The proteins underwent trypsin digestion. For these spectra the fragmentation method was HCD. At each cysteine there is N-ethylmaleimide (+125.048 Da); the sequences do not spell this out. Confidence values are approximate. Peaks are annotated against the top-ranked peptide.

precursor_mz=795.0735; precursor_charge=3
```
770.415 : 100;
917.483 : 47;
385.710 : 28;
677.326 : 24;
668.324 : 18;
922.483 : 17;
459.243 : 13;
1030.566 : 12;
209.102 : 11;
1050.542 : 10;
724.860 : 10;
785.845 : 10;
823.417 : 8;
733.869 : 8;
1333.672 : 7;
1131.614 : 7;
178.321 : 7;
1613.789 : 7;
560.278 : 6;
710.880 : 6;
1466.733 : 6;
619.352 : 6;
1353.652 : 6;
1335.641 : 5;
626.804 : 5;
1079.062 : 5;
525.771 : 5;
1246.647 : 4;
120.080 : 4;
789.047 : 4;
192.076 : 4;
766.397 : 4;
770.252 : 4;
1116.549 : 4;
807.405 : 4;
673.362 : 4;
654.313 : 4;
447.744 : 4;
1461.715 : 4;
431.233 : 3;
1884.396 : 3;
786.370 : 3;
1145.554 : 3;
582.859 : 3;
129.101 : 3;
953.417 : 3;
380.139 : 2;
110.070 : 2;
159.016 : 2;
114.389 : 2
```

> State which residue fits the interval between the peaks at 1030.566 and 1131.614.
Here the gap is 101.048, a match for threonine (T) with its residue mass of 101.048.

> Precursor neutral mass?
Result 2382.199 Da; calc: (m/z − 1.00728) × 3.

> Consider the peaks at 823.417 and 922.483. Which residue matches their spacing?
For a gap of 99.066, the match is valine (V), with residue mass 99.068.

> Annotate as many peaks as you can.
110.070 [imm. H] | 120.080 [imm. F] | 209.102 [b2+] | 385.710 [y6++] | 431.233 [y3+] | 459.243 [y7++] | 525.771 [b10++] | 560.278 [y4+] | 619.352 [b6+] | 626.804 [b12++] | 668.324 [b13-H2O++] | 673.362 [y5+] | 677.326 [b13++] | 724.860 [b14-H2O++] | 733.869 [b14++] | 766.397 [b7+] | 770.415 [y6+] | 807.405 [b15++] | 823.417 [b8+] | 917.483 [y7+] | 922.483 [b9+] | 1030.566 [y8+] | 1050.542 [b10+] | 1079.062 [y19-H2O++] | 1131.614 [y9+] | 1246.647 [y10+] | 1333.672 [y11+] | 1335.641 [b13-H2O+] | 1353.652 [b13+] | 1461.715 [y12+] | 1466.733 [b14+] | 1613.789 [b15+]

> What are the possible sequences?
1. AHPTLVM[+15.9949]GVQSDTLFPIEQQR, 0.99

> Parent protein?
Homoserine o-acetyltransferase (Rt10032_c08g3564, A0A511KGP5, Rhodotorula toruloides), residues 808 to 828 (shared; other genes: 2).

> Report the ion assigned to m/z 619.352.
m/z 619.352: b6+, the first 6 residues (AHPTLV), charge 1+.

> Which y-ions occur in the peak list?
y3, y4, y5, y6, y7, y8, y9, y10, y11 and y12.